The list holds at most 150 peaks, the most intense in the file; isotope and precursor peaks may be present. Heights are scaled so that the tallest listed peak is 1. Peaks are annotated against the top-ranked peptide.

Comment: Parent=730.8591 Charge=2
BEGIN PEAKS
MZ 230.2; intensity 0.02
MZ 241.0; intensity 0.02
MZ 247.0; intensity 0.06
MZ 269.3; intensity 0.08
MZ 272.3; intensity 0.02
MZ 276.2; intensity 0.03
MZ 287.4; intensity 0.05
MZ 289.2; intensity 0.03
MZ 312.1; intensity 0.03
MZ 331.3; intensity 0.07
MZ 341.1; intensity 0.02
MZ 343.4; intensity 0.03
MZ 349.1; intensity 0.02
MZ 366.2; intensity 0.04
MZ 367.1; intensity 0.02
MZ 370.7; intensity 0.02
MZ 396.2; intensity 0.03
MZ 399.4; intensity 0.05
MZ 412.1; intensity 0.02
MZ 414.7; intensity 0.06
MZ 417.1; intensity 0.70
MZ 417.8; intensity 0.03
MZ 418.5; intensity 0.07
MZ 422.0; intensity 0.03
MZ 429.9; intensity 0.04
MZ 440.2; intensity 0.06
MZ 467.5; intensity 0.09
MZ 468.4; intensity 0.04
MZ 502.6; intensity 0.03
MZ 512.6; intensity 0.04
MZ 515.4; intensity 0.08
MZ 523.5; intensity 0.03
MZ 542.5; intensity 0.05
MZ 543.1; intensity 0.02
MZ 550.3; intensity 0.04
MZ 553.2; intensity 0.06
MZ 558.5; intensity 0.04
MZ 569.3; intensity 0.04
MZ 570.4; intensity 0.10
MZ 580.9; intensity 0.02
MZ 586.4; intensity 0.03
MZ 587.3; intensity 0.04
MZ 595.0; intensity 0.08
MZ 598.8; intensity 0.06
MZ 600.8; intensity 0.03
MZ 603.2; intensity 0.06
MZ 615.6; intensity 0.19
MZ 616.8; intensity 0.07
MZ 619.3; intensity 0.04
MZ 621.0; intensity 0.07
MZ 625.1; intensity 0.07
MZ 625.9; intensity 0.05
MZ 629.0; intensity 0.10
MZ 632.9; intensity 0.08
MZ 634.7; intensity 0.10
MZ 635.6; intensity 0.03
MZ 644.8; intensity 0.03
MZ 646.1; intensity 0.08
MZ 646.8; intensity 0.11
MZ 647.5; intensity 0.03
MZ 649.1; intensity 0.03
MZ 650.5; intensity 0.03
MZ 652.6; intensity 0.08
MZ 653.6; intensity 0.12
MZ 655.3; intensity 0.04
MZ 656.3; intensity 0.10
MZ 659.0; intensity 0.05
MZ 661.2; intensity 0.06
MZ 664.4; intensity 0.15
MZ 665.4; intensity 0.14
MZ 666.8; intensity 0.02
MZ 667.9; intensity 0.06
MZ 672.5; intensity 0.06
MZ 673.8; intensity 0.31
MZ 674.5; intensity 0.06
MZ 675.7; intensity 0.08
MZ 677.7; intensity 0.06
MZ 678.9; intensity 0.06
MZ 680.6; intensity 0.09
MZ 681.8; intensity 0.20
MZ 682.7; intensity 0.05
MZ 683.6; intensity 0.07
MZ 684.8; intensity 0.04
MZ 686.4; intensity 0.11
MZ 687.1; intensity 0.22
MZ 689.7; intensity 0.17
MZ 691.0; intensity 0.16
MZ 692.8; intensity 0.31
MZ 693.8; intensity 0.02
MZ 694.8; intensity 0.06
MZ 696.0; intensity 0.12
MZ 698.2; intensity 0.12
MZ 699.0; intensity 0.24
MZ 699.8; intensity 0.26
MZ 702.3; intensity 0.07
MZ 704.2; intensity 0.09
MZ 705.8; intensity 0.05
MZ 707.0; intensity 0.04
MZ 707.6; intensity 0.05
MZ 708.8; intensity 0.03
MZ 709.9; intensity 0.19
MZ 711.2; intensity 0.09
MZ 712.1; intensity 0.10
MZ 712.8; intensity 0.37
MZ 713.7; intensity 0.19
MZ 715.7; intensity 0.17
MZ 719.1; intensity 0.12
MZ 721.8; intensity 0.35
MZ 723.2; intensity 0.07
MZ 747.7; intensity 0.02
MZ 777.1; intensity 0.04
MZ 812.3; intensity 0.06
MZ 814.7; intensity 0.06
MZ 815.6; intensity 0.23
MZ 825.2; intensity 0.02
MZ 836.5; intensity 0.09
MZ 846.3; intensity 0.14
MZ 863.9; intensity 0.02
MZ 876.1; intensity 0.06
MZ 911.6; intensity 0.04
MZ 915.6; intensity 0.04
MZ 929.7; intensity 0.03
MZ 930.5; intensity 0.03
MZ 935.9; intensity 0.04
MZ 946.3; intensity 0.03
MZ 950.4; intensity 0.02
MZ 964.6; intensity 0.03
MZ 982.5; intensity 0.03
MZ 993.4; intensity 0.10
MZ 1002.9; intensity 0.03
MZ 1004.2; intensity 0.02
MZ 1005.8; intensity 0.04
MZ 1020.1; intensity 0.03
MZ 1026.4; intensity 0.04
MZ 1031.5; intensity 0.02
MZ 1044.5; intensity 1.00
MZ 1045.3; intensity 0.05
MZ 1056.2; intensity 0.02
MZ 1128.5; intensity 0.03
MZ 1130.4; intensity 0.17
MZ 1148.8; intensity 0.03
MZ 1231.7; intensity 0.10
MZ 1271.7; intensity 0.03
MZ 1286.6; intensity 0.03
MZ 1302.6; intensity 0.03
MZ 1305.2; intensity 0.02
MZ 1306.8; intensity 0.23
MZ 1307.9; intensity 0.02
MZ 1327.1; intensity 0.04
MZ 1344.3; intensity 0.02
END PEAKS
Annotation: y2 289.2; y4 417.1; y9 846.3; y10 993.4; y11 1130.4; b1 331.3; b4 686.4; b5 815.6; b8 1044.5; b11 1286.6; b8-H2O 1026.4; a2 440.2; a3 587.3; precursor-H2O++ 721.8
Candidates:
1. (+229.16)-THFAEGGDAGNR - secure
Modified residues: a TMT 6/10/11-plex tag on the N-terminus
Chemical formula: C58[13C]4H94N19[15N]O21
Monoisotopic mass: 1459.7007 Da
Mass error: +2.0 ppm
Matched intensity: 24%
Bonds covered: 8 of 11
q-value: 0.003
Protein match: Multisubstrate pseudouridine synthase 7 (PAPYR_1242, A0ABQ8USG0)
Residues: 862-873
Organism: Paratrimastix pyriformis
Neutral mass: 1459.704 Da
Cleavage: one end was not made by the enzyme
Stretches of unproven order: G6-D8, A9-G10

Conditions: The biological source of the sample is Paratrimastix pyriformis. Sample conditions: material: cells; tmt channels: differential centrifugation subcellular fractions (LOPIT). The peptides come from proteins digested with trypsin. Instrument used: Orbitrap Fusion. Fragmentation used: CID. Expect fragment mass errors of up to 0.5 m/z.